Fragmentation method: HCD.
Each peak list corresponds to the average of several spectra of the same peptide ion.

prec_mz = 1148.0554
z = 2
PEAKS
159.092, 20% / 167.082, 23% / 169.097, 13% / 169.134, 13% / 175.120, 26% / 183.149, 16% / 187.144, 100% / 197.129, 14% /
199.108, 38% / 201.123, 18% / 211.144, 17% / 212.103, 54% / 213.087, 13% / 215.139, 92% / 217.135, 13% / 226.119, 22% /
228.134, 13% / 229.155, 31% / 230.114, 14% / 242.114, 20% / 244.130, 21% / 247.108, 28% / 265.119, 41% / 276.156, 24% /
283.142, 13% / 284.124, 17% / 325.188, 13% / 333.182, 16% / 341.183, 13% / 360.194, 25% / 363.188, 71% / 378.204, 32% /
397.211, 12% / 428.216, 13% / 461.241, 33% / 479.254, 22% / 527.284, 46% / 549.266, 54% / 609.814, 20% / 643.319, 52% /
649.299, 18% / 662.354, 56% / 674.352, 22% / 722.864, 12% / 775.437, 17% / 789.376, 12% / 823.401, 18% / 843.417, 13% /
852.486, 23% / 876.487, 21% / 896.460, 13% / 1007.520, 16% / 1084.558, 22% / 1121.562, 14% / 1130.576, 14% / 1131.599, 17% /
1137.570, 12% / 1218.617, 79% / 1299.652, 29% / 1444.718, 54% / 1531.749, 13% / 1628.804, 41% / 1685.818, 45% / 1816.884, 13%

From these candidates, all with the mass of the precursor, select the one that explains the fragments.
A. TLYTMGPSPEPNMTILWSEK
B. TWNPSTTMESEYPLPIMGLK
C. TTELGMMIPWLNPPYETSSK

A, sequence TLYTMGPSPEPNMTILWSEK. Counting the matched b and y ions gives 20 for A, 0 for B and 1 for C.

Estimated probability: 99%
Fragment matches:
159.092: imm W
187.144: a2
197.129: b2-H2O
212.103: int(PN)
215.139: b2
242.114: int(GPS)
247.108: int(YT-H2O)
265.119: int(YT)
276.156: y2
360.194: b3-H2O
363.188: y3
378.204: b3
461.241: b4-H2O
479.254: b4
549.266: y4
609.814: y10 2+
649.299: b6-H2O
662.354: y5
722.864: y12 2+
775.437: y6
843.417: y15 2+
876.487: y7
1007.520: y8
1121.562: y9
1218.617: y10
1444.718: y12
1531.749: y13
1628.804: y14
1685.818: y15
1816.884: y16